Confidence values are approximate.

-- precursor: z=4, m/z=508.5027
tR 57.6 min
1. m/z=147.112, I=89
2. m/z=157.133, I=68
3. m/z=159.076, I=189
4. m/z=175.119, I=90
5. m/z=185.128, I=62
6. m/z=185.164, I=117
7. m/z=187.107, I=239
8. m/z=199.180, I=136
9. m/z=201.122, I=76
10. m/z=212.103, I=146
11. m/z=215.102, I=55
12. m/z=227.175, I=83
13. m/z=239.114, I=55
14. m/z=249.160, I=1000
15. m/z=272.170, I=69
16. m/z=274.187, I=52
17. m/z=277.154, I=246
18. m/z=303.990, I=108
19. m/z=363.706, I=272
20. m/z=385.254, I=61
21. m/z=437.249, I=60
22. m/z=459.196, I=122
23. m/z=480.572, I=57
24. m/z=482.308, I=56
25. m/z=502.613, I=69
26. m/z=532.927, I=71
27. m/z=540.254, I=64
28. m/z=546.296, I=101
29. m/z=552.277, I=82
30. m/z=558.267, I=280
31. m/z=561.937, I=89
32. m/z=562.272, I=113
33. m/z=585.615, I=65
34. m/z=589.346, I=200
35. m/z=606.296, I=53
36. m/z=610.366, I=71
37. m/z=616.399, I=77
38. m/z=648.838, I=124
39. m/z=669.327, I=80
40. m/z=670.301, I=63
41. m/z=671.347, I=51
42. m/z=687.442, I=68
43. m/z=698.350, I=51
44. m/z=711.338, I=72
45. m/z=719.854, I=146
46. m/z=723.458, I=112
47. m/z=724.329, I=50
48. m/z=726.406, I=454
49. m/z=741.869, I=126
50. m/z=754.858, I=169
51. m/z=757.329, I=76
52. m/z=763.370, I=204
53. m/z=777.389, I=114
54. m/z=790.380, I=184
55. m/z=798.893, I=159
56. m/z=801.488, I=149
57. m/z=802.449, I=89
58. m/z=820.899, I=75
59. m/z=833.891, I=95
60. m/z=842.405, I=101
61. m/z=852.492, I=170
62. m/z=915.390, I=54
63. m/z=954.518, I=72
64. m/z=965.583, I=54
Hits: {"YLASASTMDHAR[Deamidated]HGFLPR": 0.90}
Formula: C89H135N27O26S; Calculated monoisotopic mass: 2029.9792 Da; Explained intensity: 55%; Cleavages seen: 13 of 17; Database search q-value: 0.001; Protein's organism: Bos taurus; Measured neutral mass: 2029.982 Da; Residues the ladder does not order: Y1-L2, M8-D9, A11-R12, G14-F15
Interpreted peaks: 175.119 -> y1, 272.170 -> y2, 385.254 -> y3, 589.346 -> y5, 726.406 -> y6, 363.706 -> y6^2+, 954.518 -> y8, 546.296 -> y9^2+, 669.327 -> y11^2+, 719.854 -> y12^2+, 763.370 -> y13^2+, 798.893 -> y14^2+, 532.927 -> y14^3+, 842.405 -> y15^2+, 561.937 -> y15^3+, 585.615 -> y16^3+, 277.154 -> b2, 711.338 -> y12-NH3^2+, 754.858 -> y13-NH3^2+, 790.380 -> y14-NH3^2+, 833.891 -> y15-NH3^2+, 249.160 -> a2, 157.133 -> internal LA-CO, 159.076 -> internal AS, 185.128 -> internal LA, 562.272 -> y15^3+ 13C

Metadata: Sample organism: Bos taurus. Conditions of this sample: material: hypothalamic arcuate nucleus. Protein digestion was performed with trypsin. The spectra come from Q Exactive HF, and fragmentation was by HCD.